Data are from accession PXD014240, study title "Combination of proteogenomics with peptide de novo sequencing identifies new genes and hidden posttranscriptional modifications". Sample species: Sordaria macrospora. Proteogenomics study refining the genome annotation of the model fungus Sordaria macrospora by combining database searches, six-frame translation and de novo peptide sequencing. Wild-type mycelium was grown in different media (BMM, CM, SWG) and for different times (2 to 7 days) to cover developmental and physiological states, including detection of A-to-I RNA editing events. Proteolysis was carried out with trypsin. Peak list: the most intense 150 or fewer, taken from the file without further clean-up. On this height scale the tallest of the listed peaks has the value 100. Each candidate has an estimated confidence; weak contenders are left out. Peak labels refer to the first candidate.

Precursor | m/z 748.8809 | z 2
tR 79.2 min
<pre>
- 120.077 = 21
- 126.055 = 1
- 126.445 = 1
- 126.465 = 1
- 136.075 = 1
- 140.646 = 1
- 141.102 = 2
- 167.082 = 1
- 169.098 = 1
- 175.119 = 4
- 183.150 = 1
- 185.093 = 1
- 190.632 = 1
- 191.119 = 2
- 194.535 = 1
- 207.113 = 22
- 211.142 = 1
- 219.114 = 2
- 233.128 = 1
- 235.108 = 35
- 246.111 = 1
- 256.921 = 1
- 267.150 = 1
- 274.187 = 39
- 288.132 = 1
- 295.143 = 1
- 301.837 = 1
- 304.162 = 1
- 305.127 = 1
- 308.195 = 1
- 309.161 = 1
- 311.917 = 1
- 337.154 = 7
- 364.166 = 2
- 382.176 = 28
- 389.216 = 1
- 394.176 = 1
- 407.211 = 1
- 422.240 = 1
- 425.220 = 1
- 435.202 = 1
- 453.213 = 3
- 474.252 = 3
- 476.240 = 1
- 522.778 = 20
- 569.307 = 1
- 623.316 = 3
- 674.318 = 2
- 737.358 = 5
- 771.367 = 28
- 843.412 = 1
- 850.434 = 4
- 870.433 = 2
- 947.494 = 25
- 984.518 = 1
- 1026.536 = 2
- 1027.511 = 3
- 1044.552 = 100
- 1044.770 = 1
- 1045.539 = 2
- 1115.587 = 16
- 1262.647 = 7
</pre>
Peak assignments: 175.119 is y(1) +R, 274.187 is y(2) +V, 389.216 is y(3) +D, 623.316 is y(5) +FS, 737.358 is y(6) +N, 850.434 is y(7) +L, 947.494 is y(8) +P, 474.252 is y(8)++, 1044.552 is y(9) +P, 522.778 is y(9)++, 1115.587 is y(10) +A, 1262.647 is y(11) +F, 235.108 is b(2) +SF, 382.176 is b(3) +F, 453.213 is b(4) +A, 1026.536 is y(9)-H2O, 364.166 is b(3)-H2O, 435.202 is b(4)-H2O, 207.113 is a(2), 425.220 is a(4), 141.102 is internal AP-CO, 169.098 is internal AP, 183.150 is internal PL-CO, 191.119 is internal FA-CO, 211.142 is internal PL, 219.114 is internal FA, 267.150 is internal FF-CO, 295.143 is internal FF, 308.195 is internal PPL, 422.240 is internal PPLN, 569.307 is internal PPLNF, 674.318 is internal PLNFSD
Candidate peptides:
- SFFAPPLNFSDVR, confident, 99%
PTMs: none
Chemical formula: C71H101N17O19
Calculated monoisotopic mass: 1495.7460 Da
Error: +0.9 ppm
Protein: Uncharacterized protein (SMACR_07916, A0A8S8ZU38)
Taxon: Sordaria macrospora
Observed mass: 1495.747 Da